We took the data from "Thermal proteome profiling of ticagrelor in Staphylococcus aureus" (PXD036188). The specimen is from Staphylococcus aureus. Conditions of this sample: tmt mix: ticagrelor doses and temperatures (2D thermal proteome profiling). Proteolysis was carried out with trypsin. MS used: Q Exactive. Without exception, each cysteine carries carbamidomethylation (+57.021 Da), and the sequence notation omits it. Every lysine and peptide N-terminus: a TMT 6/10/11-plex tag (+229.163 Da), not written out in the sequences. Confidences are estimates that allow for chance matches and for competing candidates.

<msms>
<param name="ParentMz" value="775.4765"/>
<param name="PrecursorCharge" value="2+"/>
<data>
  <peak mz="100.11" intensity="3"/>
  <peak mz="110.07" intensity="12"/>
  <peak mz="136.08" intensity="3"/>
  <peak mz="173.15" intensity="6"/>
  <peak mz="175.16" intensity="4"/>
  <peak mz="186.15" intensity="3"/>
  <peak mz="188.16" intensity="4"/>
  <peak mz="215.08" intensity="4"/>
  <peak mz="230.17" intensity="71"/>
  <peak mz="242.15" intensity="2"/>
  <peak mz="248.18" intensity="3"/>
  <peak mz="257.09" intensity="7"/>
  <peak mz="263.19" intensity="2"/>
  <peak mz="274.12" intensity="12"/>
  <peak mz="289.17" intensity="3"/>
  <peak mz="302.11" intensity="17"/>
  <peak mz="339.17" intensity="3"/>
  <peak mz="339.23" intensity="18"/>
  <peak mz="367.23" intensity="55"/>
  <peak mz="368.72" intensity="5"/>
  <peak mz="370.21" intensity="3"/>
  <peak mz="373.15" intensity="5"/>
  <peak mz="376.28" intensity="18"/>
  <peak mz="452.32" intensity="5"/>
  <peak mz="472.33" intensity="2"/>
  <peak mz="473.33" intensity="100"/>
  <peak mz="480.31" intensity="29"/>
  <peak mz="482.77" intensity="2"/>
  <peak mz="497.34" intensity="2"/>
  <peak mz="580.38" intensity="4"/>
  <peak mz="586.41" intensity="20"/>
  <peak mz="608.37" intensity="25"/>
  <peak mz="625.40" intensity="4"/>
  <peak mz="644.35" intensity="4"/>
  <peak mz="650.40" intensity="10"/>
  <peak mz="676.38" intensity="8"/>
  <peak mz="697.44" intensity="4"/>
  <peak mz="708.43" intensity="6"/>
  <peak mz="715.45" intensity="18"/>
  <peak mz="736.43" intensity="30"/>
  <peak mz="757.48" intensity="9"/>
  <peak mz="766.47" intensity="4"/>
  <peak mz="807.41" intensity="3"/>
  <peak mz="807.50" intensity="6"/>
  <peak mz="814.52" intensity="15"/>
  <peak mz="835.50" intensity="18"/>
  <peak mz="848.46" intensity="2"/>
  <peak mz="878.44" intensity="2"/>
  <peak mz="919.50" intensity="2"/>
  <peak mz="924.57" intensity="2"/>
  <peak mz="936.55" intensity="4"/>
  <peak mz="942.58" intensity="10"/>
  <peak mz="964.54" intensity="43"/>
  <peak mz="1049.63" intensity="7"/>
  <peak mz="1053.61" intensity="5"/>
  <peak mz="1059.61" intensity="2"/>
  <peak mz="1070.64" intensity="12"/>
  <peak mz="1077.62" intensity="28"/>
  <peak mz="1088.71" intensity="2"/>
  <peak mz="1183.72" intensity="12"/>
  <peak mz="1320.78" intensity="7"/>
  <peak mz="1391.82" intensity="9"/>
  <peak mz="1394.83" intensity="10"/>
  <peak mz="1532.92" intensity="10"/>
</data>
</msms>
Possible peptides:
1) HLQQVELPK, probability 99%
Modified residues: only the fixed ones
Chemical formula: C65[13C]8H122N16[15N]2O18
Precursor mass error: -0.6 ppm
Share of listed intensity explained: 78%
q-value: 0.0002
Source protein: Carbamoyl phosphate synthase small chain (carA, P63729)
Species: Staphylococcus aureus
Observed mass: 1548.938 Da
Order taken from the database: none
Peak identities:
376.28: y1
473.33: y2
586.41: y3
715.45: y4
814.52: y5
942.58: y6
1070.64: y7
1183.72: y8
367.23: b1
480.31: b2
608.37: b3
736.43: b4
368.72: b4^2
835.50: b5
964.54: b6
482.77: b6^2
1077.62: b7
697.44: y4-18
924.57: y6-18
1053.61: y7-17
1059.61: b7-18
339.23: a1
452.32: a2
580.38: a3
708.43: a4
807.50: a5
936.55: a6
1049.63: a7
766.47: p-18^2
242.15: int(LQ)
370.21: int(LQQ)
110.07: Imm-H
230.17: tag ion